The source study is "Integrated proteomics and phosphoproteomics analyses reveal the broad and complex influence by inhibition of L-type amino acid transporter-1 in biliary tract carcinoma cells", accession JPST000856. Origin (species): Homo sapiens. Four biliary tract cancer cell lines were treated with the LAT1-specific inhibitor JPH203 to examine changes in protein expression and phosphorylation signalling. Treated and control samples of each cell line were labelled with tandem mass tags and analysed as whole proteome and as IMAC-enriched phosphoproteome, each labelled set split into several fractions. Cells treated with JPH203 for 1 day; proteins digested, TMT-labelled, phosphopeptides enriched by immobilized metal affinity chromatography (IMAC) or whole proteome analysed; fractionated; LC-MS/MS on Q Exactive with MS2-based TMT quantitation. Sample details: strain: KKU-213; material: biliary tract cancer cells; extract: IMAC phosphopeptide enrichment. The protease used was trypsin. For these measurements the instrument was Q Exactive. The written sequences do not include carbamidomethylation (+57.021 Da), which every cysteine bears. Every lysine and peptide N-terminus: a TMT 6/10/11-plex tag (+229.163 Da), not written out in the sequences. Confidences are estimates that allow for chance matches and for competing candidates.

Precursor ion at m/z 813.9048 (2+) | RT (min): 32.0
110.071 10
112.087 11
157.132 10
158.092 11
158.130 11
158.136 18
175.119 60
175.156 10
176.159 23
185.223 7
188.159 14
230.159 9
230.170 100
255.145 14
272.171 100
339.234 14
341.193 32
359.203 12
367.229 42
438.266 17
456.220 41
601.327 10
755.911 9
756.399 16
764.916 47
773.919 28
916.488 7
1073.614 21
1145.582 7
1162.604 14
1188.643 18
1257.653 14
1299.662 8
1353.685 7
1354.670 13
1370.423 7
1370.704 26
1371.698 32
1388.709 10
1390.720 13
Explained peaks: y2 = 272.171 | intact tag = 230.170 | y1 = 175.119 | precursor-H3PO4++ = 764.916 | b1 = 367.229 | y4-H3PO4 = 456.220 | y3-H3PO4 = 341.193 | b5 = 1073.614 | b6 = 1188.643 | b2 = 438.266 | y2-NH3 = 255.145 | y8-H3PO4 = 1162.604 | a1 = 339.234 | b7-H3PO4 = 1257.653 | y1-NH3 = 158.092 | Imm-R-NH3 = 112.087 | Imm-H = 110.071 | b3 = 601.327
Match: HAYKDDS[Phospho]PR
ID confidence: confident
Formula: C62[13C]8H110N17[15N]2O23P; Monoisotopic mass: 1625.7969 Da; Intensity explained: 66%; Bonds covered: 7 of 8; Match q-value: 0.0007; Species: Homo sapiens; Measured neutral mass: 1625.795 Da; Residues whose order the peaks leave open: K4-D5